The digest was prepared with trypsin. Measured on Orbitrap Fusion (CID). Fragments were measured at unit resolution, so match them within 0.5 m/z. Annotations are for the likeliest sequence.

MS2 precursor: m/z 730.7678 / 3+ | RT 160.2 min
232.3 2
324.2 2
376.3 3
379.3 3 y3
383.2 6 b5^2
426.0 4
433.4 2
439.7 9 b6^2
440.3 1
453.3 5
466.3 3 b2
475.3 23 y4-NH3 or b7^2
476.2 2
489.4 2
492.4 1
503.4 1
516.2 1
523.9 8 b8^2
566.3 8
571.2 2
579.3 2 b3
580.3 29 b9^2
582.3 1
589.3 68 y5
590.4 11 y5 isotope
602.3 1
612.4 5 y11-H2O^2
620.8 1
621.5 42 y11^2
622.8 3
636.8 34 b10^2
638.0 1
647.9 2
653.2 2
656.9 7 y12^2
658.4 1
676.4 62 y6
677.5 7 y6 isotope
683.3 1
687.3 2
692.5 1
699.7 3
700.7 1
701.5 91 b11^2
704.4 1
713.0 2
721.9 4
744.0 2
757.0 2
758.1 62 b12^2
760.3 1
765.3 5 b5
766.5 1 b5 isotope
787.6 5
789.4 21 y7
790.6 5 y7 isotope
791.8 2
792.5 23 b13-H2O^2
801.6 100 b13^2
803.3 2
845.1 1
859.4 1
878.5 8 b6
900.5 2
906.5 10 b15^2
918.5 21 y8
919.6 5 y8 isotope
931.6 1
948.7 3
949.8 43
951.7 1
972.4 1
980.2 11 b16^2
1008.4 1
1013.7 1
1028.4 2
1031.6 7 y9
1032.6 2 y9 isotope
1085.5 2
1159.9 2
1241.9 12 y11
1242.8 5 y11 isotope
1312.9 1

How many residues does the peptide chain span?
Peptide length = 18 residues.

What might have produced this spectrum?
[+229.1629]-HVLGEIAPLLELSPIFGR, 99%

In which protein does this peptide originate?
ATP-binding cassette sub-family E member 1 (PAPYR_11696, A0ABQ8U5P2), residues 214 to 231.

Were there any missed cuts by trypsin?
It has none.

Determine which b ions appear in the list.
b2, b3, b5, b6, b8, b9, b10, b11, b12, b13, b15 and b16.

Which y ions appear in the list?
y3, y5, y6, y7, y8, y9, y11 and y12.